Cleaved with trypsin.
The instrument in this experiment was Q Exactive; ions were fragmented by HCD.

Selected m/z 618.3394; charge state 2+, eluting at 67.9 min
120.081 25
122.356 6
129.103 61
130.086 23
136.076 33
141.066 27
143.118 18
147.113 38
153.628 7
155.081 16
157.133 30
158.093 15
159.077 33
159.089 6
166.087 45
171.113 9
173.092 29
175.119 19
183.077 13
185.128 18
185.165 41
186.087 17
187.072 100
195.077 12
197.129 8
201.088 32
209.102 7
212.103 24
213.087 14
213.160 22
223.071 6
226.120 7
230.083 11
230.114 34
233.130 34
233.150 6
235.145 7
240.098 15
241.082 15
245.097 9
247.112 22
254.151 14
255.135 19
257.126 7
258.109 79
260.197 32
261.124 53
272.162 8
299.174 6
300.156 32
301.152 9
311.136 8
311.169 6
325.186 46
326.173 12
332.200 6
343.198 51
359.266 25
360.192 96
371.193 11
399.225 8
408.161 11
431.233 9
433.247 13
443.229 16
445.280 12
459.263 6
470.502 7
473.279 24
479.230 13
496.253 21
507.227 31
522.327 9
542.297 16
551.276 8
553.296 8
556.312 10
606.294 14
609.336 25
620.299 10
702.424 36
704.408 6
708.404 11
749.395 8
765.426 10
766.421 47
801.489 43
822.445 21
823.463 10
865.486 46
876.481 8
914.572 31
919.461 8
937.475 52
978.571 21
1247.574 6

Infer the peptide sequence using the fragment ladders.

A precursor at m/z 618.3394 with charge 2+ means a neutral mass of 1234.664 Da.

y ladder, read from the C-terminal end, beginning with water plus a proton (19.018):
y1 147.113: +128.095 = K
y2 260.197: +113.084 = L/I
y3 359.266: +99.069 = V
y4 522.327: +163.061 = Y
y6 766.421: +244.094 = a mass that would fit M(+15.99) + P
y7 865.486: +99.065 = V
y8 978.571: +113.085 = L/I
Interval from the last y ion to the full peptide (MH+): 257.10 = a mass that would fit A + W, or C(+57.02) + P, or E + Q

b series from the N-terminal end, starting value H+ (1.007):
b? 187.072: +186.065 = a mass that would fit W, or A + D, or E + G
b? 258.109: +71.037 = A
b? 371.193: +113.084 = L/I

These steps get as far as (186.065 Da)ALV(244.094 Da)YVLK, leaving the gaps open. L = Leu or Ile.

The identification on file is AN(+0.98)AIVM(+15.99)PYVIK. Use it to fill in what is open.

The gap of 186.065 is AN(+0.98), calculated 186.064.
The gap of 244.094 is M(+15.99)P, calculated 244.088.
Whole peptide: calculated 1234.663 Da, measured 1234.664.

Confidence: 98%
Marked peaks: 147.113 -> y1; 260.197 -> y2; 359.266 -> y3; 522.327 -> y4; 766.421 -> y6; 865.486 -> y7; 433.247 -> y7^2; 978.571 -> y8; 187.072 -> b2; 258.109 -> b3; 371.193 -> b4; 129.103 -> y1-H2O; 130.086 -> y1-NH3; 702.424 -> y6-CH4SO; 749.395 -> y6-NH3; 801.489 -> y7-CH4SO; 914.572 -> y8-CH4SO; 240.098 -> b3-H2O; 241.082 -> b3-NH3; 553.296 -> b6-CH4SO; 159.077 -> a2; 230.114 -> a3; 343.198 -> a4; 609.336 -> parent-H2O^2; 300.156 -> internal N(+0.98)AI; 360.192 -> internal PYV; 399.225 -> internal N(+0.98)AIV; 408.161 -> internal M(+15.99)PY; 431.233 -> internal AIVM(+15.99); 473.279 -> internal PYVI; 507.227 -> internal VM(+15.99)PY; 136.076 -> immonium Y